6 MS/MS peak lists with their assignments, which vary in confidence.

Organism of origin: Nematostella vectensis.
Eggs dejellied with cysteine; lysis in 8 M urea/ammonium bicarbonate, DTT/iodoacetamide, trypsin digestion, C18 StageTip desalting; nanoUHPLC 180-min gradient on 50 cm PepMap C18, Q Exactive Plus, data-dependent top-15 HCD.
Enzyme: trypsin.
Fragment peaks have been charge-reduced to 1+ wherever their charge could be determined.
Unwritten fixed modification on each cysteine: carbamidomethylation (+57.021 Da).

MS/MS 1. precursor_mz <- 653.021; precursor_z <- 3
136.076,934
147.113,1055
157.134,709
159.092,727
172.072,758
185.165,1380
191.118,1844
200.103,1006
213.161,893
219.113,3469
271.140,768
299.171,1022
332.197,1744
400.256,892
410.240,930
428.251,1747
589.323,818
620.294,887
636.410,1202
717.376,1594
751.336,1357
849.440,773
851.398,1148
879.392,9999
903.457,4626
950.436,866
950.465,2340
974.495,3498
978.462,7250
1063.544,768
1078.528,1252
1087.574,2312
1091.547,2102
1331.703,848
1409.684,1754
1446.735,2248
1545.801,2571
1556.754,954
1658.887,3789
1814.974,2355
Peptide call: (+43.01)-VGVLVDNKMQMRPWLK (prob. 75%)
Peak assignments:
136.076,934 [unknown]
147.113,1055 [y1]
157.134,709 [unknown]
159.092,727 [W immonium]
172.072,758 [unknown]
185.165,1380 [unknown]
191.118,1844 [unknown]
200.103,1006 [b2]
213.161,893 [unknown]
219.113,3469 [unknown]
271.140,768 [unknown]
299.171,1022 [b3]
332.197,1744 [unknown]
400.256,892 [unknown]
410.240,930 [unknown]
428.251,1747 [unknown]
589.323,818 [unknown]
620.294,887 [unknown]
636.410,1202 [unknown]
717.376,1594 [unknown]
751.336,1357 [unknown]
849.440,773 [b14++]
851.398,1148 [unknown]
879.392,9999 [unknown]
903.457,4626 [unknown]
950.436,866 [unknown]
950.465,2340 [unknown]
974.495,3498 [unknown]
978.462,7250 [unknown]
1063.544,768 [unknown]
1078.528,1252 [unknown]
1087.574,2312 [unknown]
1091.547,2102 [unknown]
1331.703,848 [y10]
1409.684,1754 [unknown]
1446.735,2248 [y11]
1545.801,2571 [y12]
1556.754,954 [unknown]
1658.887,3789 [y13]
1814.974,2355 [y15]

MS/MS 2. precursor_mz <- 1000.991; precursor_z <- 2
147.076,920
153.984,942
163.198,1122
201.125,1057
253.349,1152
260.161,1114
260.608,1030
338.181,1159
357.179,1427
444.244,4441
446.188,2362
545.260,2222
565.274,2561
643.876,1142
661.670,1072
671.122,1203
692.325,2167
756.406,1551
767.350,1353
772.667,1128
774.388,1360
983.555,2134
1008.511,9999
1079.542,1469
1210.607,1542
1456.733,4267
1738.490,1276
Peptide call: TSQEVFVMAPHSKDPSIQ (prob. 99%)
Peak assignments:
147.076,920 [y1]
153.984,942 [unknown]
163.198,1122 [unknown]
201.125,1057 [SI internal]
253.349,1152 [unknown]
260.161,1114 [y2]
260.608,1030 [unknown]
338.181,1159 [unknown]
357.179,1427 [QEV internal]
444.244,4441 [y4]
446.188,2362 [b4]
545.260,2222 [b5]
565.274,2561 [PHSKD internal]
643.876,1142 [unknown]
661.670,1072 [unknown]
671.122,1203 [unknown]
692.325,2167 [b6]
756.406,1551 [unknown]
767.350,1353 [unknown]
772.667,1128 [unknown]
774.388,1360 [y7]
983.555,2134 [unknown]
1008.511,9999 [y9]
1079.542,1469 [y10]
1210.607,1542 [y11]
1456.733,4267 [y13]
1738.490,1276 [unknown]

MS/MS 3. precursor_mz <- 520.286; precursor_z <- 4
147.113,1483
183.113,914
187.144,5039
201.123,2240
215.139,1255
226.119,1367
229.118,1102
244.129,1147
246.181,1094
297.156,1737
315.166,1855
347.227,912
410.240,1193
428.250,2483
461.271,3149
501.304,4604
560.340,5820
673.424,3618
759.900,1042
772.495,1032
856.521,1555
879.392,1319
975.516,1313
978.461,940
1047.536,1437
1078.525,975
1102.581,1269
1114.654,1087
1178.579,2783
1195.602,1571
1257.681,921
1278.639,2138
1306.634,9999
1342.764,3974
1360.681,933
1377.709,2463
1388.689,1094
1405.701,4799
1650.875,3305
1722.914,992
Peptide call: LDKAPTFHHMQVLVNTVK (prob. 99%)
Peak assignments:
147.113,1483 [y1]
183.113,914 [unknown]
187.144,5039 [unknown]
201.123,2240 [a2]
215.139,1255 [unknown]
226.119,1367 [unknown]
229.118,1102 [b2]
244.129,1147 [DK internal]
246.181,1094 [y2]
297.156,1737 [unknown]
315.166,1855 [DKA internal]
347.227,912 [y3]
410.240,1193 [b4-H2O]
428.250,2483 [b4]
461.271,3149 [y4]
501.304,4604 [unknown]
560.340,5820 [y5]
673.424,3618 [y6]
759.900,1042 [b13++]
772.495,1032 [y7]
856.521,1555 [unknown]
879.392,1319 [unknown]
975.516,1313 [unknown]
978.461,940 [unknown]
1047.536,1437 [b9]
1078.525,975 [unknown]
1102.581,1269 [unknown]
1114.654,1087 [unknown]
1178.579,2783 [b10]
1195.602,1571 [unknown]
1257.681,921 [unknown]
1278.639,2138 [a11]
1306.634,9999 [b11]
1342.764,3974 [unknown]
1360.681,933 [unknown]
1377.709,2463 [a12]
1388.689,1094 [b12-NH3]
1405.701,4799 [b12]
1650.875,3305 [y14]
1722.914,992 [unknown]

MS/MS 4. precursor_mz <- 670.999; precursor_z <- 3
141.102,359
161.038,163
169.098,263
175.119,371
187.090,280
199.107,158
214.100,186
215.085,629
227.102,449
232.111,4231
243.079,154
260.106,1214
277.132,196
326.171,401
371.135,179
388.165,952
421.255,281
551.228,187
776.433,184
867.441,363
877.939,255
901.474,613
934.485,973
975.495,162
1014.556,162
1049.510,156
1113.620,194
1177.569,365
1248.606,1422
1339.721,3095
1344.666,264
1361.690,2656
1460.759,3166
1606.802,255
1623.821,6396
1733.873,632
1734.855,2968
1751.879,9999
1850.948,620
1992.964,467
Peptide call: CVQYVLAQDRNNEVFR (prob. 99%)
Peak assignments:
141.102,359 [unknown]
161.038,163 [unknown]
169.098,263 [unknown]
175.119,371 [y1]
187.090,280 [unknown]
199.107,158 [unknown]
214.100,186 [unknown]
215.085,629 [unknown]
227.102,449 [unknown]
232.111,4231 [a2]
243.079,154 [unknown]
260.106,1214 [b2]
277.132,196 [unknown]
326.171,401 [unknown]
371.135,179 [b3-NH3]
388.165,952 [b3]
421.255,281 [y3]
551.228,187 [b4]
776.433,184 [unknown]
867.441,363 [y14-H2O++]
877.939,255 [unknown]
901.474,613 [unknown]
934.485,973 [y7]
975.495,162 [unknown]
1014.556,162 [unknown]
1049.510,156 [y8]
1113.620,194 [unknown]
1177.569,365 [y9]
1248.606,1422 [y10]
1339.721,3095 [unknown]
1344.666,264 [y11-NH3]
1361.690,2656 [y11]
1460.759,3166 [y12]
1606.802,255 [y13-NH3]
1623.821,6396 [y13]
1733.873,632 [y14-H2O]
1734.855,2968 [y14-NH3]
1751.879,9999 [y14]
1850.948,620 [y15]
1992.964,467 [unknown]

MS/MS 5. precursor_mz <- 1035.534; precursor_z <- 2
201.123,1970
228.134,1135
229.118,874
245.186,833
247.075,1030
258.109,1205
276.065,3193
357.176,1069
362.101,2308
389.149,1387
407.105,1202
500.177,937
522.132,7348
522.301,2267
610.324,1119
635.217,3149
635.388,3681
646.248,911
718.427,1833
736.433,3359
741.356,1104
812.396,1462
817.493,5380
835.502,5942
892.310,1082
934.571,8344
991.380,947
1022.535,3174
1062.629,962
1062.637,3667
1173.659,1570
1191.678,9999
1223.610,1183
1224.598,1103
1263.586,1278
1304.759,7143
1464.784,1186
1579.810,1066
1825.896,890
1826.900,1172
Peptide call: VTLAHLTVVQELCDMDLL (prob. 99%)
Peak assignments:
201.123,1970 [b2]
228.134,1135 [VQ internal]
229.118,874 [DL internal]
245.186,833 [y2]
247.075,1030 [DM internal]
258.109,1205 [QE internal]
276.065,3193 [CD internal]
357.176,1069 [VQE internal]
362.101,2308 [DMD internal]
389.149,1387 [LCD internal]
407.105,1202 [CDM internal]
500.177,937 [unknown]
522.132,7348 [CDMD internal]
522.301,2267 [b5]
610.324,1119 [unknown]
635.217,3149 [unknown]
635.388,3681 [b6]
646.248,911 [unknown]
718.427,1833 [b7-H2O]
736.433,3359 [b7]
741.356,1104 [unknown]
812.396,1462 [unknown]
817.493,5380 [b8-H2O]
835.502,5942 [b8]
892.310,1082 [unknown]
934.571,8344 [b9]
991.380,947 [unknown]
1022.535,3174 [unknown]
1062.629,962 [b10]
1062.637,3667 [unknown]
1173.659,1570 [b11-H2O]
1191.678,9999 [b11]
1223.610,1183 [unknown]
1224.598,1103 [unknown]
1263.586,1278 [unknown]
1304.759,7143 [b12]
1464.784,1186 [b13]
1579.810,1066 [b14]
1825.896,890 [b16]
1826.900,1172 [b16 isotope]

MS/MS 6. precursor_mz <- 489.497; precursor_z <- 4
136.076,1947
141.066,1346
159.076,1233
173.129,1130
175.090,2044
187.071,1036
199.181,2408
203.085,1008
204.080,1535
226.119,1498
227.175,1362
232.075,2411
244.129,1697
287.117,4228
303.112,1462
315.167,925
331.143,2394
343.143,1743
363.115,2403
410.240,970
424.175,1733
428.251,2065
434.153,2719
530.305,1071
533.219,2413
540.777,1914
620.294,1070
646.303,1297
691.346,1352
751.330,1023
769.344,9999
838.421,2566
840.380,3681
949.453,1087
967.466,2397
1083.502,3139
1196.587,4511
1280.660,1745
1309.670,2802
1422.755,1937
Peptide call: MACAVLLLDKAPTFHHM (prob. 99%)
Peak assignments:
136.076,1947 [unknown]
141.066,1346 [unknown]
159.076,1233 [unknown]
173.129,1130 [unknown]
175.090,2044 [a2]
187.071,1036 [unknown]
199.181,2408 [LL-CO internal]
203.085,1008 [b2]
204.080,1535 [AC-CO internal]
226.119,1498 [unknown]
227.175,1362 [LL internal]
232.075,2411 [AC internal]
244.129,1697 [DK internal]
287.117,4228 [y2]
303.112,1462 [ACA internal]
315.167,925 [DKA internal]
331.143,2394 [CAV internal]
343.143,1743 [unknown]
363.115,2403 [b3]
410.240,970 [unknown]
424.175,1733 [y3]
428.251,2065 [LDKA internal]
434.153,2719 [b4]
530.305,1071 [unknown]
533.219,2413 [b5]
540.777,1914 [unknown]
620.294,1070 [PTFHH internal]
646.303,1297 [b6]
691.346,1352 [unknown]
751.330,1023 [y6-H2O]
769.344,9999 [y6]
838.421,2566 [unknown]
840.380,3681 [y7]
949.453,1087 [unknown]
967.466,2397 [unknown]
1083.502,3139 [y9]
1196.587,4511 [y10]
1280.660,1745 [unknown]
1309.670,2802 [y11]
1422.755,1937 [y12]